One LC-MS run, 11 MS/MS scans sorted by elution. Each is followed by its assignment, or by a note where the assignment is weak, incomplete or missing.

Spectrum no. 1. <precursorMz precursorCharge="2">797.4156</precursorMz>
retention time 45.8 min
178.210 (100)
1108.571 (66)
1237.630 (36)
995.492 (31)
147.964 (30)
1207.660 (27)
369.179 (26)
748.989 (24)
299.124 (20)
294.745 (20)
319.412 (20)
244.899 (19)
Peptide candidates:
1. EGSLVINSK[+114.0429]NQYK (prob. 80%)
2. EGSLVINSKNQYK[+114.0429] (prob. 5%)
Peaks accounted for for the first candidate:
mz,ion
995.492,y7
1108.571,y8
1207.660,y9
369.179,b4-18

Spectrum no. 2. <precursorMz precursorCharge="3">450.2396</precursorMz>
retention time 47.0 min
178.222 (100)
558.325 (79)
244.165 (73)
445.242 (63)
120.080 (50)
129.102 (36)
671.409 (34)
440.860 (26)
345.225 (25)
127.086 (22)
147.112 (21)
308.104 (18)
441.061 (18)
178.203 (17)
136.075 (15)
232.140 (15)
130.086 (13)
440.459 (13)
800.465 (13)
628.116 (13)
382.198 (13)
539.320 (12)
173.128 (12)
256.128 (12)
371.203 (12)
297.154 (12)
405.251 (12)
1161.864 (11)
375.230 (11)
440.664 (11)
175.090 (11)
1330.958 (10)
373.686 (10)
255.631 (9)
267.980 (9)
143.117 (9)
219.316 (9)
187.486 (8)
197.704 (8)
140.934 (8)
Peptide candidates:
1. FC[+57.0215]K[+114.0429]QILSNPK (prob. 99%)
Peaks accounted for:
mz,ion
147.112,y1
244.165,y2
445.242,y4
558.325,y5
671.409,y6
308.104,b2
129.102,y1-18
130.086,y1-17
371.203,internal-K[+114.0429]Q
120.080,immonium F

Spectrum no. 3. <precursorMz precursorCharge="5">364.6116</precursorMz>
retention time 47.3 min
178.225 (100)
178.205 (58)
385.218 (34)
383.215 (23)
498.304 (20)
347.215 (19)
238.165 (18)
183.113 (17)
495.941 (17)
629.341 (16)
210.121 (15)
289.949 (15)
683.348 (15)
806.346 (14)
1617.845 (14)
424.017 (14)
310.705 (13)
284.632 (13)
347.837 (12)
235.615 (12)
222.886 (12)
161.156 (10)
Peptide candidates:
1. IRDILAQVK[+114.0429]QQHQK (prob. 50%)
2. IRDILAQVKQQHQK[+114.0429] (prob. 10%)
Peaks accounted for for the first candidate:
mz,ion
385.218,b3
498.304,b4

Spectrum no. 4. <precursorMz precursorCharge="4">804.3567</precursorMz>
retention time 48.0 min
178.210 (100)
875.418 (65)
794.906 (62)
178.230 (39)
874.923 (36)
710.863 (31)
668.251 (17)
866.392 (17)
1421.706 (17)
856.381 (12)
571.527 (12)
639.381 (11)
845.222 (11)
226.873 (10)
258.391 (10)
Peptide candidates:
1. GGAGNTSTSC[+57.0215]GDSNSIC[+57.0215]PAPSTMSKAEEAK[+114.0429]K (prob. 30%)
2. GGAGNTSTSC[+57.0215]GDSNSIC[+57.0215]PAPSTMSK[+114.0429]AEEAKK (prob. 20%)
3. GGAGNTSTSC[+57.0215]GDSNSIC[+57.0215]PAPSTMSKAEEAKK[+114.0429] (prob. 5%)
Peaks accounted for for the first candidate:
mz,ion
710.863,y12(2+)
794.906,y14(2+)
874.923,y15(2+)
866.392,y15-17(2+)
875.418,y15(2+) isotope

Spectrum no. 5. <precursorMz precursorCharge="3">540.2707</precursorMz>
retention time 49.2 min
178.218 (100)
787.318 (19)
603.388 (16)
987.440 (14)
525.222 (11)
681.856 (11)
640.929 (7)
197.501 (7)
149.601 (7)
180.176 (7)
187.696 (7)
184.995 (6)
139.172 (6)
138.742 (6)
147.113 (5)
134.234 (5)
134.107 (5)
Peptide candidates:
1. HWNSFDTQTLK[+114.0429]K (prob. 85%)
Peaks accounted for:
mz,ion
147.113,y1
603.388,y4
525.222,b4
787.318,b6

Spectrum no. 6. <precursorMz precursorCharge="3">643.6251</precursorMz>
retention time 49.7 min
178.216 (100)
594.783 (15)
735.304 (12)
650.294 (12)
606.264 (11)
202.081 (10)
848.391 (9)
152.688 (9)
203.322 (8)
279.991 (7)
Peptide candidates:
1. NSNTVYC[+57.0215]K[+114.0429]LESC[+57.0215]PSR (prob. 90%)
Peaks accounted for:
mz,ion
606.264,y5
735.304,y6
848.391,y7
202.081,b2

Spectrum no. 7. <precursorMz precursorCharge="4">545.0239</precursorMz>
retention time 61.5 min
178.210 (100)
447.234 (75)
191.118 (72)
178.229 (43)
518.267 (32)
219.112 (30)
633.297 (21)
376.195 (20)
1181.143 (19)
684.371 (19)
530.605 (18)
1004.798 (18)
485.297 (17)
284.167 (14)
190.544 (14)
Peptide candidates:
1. AFAETHIK[+114.0429]GFTLNDAANSR (prob. 90%)
Peaks accounted for:
mz,ion
376.195,y3
447.234,y4
518.267,y5
633.297,y6
219.112,b2
191.118,a2

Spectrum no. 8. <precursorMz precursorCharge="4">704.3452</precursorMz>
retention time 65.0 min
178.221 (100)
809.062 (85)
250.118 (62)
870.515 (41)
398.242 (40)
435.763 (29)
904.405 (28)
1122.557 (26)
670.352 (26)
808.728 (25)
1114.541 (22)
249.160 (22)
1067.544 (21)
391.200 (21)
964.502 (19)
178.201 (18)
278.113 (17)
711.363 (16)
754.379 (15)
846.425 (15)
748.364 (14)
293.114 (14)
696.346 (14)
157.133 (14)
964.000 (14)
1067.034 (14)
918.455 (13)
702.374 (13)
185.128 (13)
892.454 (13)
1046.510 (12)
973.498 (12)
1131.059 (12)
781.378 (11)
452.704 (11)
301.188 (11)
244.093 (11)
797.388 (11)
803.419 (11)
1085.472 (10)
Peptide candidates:
1. NYIYEDAYDKLSPENEPDLKK[+114.0429]R (prob. 50%)
2. NYIYEDAYDKLSPENEPDLK[+114.0429]KR (prob. 35%)
Peaks accounted for for the first candidate:
mz,ion
870.515,y6
435.763,y6(2+)
670.352,y10(2+)
973.498,y15(2+)
711.363,y17(3+)
1131.059,y18(2+)
754.379,y18(3+)
808.728,y19(3+)
846.425,y20(3+)
278.113,b2
391.200,b3
964.502,y15-18(2+)
1122.557,y18-17(2+)
250.118,a2

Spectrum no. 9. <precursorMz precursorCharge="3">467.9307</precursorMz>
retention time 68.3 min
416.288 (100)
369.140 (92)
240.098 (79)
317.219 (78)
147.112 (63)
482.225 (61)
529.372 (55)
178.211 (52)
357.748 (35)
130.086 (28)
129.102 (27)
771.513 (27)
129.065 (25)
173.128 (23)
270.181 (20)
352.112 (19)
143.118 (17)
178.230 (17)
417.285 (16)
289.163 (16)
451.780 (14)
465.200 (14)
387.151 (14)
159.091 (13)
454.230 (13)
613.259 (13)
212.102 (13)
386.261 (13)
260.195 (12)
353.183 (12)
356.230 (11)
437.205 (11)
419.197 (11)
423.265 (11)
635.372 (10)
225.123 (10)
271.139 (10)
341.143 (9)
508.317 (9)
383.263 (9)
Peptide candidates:
1. EQELMK[+114.0429]IVGIK (prob. 99%)
Peaks accounted for:
mz,ion
147.112,y1
260.195,y2
317.219,y3
416.288,y4
529.372,y5
771.513,y6
386.261,y6(2+)
451.780,y7(2+)
508.317,y8(2+)
387.151,b3
437.205,b6(2+)
129.102,y1-18
130.086,y1-17
240.098,b2-18
369.140,b3-18
482.225,b4-18
613.259,b5-18
270.181,internal-IVG
356.230,internal-K[+114.0429]I
383.263,internal-IVGI

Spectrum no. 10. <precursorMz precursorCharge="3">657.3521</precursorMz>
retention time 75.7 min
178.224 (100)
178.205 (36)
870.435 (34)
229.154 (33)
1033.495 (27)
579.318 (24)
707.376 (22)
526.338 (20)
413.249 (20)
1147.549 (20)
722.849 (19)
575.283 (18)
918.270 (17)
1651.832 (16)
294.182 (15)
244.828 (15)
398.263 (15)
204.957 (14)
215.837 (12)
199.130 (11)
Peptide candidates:
1. LGIK[+114.0429]PSINYYQVADFK (prob. 90%)
Peaks accounted for:
mz,ion
294.182,y2
579.318,y5
707.376,y6
870.435,y7
1033.495,y8
1147.549,y9
722.849,y12(2+)
526.338,b4
413.249,internal-GIK[+114.0429]
575.283,internal-PSINY

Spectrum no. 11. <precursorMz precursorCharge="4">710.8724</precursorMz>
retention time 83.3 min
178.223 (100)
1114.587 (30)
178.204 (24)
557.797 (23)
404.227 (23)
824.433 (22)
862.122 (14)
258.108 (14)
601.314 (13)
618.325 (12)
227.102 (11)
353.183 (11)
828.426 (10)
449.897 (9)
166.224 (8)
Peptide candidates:
1. QEIPEDFLDKPTLLSPEELK[+114.0429]AASR (prob. 60%)
Peaks accounted for:
mz,ion
404.227,y4
1114.587,y9
557.797,y9(2+)
601.314,y10(2+)
618.325,y21(4+)
258.108,b2
353.183,b3-18

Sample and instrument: Taxonomy: Homo sapiens. Conditions of this sample: strain: HEK293T; material: cells; extract: K-ε-GG ubiquitin remnant peptide enrichment. Protease for the digest: trypsin. The fragmentation method was HCD, and the measurements were made on Orbitrap Fusion Lumos.